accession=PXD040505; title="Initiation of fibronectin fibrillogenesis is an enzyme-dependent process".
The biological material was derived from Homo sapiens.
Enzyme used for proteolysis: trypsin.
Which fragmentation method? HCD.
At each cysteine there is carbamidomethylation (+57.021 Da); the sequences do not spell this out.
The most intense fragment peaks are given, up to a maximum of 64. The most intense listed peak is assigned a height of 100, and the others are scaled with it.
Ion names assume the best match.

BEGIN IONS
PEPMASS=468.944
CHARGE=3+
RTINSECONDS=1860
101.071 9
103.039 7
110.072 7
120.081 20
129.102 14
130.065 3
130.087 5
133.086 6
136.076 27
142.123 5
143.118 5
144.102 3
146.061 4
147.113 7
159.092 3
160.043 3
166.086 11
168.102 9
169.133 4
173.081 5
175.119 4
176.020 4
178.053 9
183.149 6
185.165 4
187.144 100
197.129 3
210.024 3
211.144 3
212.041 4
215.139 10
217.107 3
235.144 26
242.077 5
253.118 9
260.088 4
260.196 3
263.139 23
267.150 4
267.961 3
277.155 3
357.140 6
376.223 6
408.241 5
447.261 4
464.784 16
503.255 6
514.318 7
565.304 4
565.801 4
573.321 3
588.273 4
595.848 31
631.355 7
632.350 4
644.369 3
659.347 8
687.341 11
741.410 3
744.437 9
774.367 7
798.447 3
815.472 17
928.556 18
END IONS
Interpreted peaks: 187.14 [a2]; 595.85 [y10²⁺]; 136.08 [Y immonium]; 235.14 [int YV-CO]; 263.14 [int YV]; 928.56 [y8]; 815.47 [y7]; 464.78 [y8²⁺]; 129.10 [y1-H2O]; 215.14 [b2]; 744.44 [y6]; 101.07 [Q immonium]; 147.11 [y1]; 514.32 [y9²⁺]; 631.36 [y5]; 503.26 [y4]; 376.22 [int IYV]; 130.09 [y1-NH3]; 408.24 [y7²⁺]; 447.26 [int YVIA]; 798.45 [y7-NH3]; 277.16 [int IY]; 197.13 [b2-H2O]
Peptide: TIYVIALKNNQK (very high)
Modifications: none
Taxon: Homo sapiens
Residues the ladder does not order: T1-I2, N9-Q11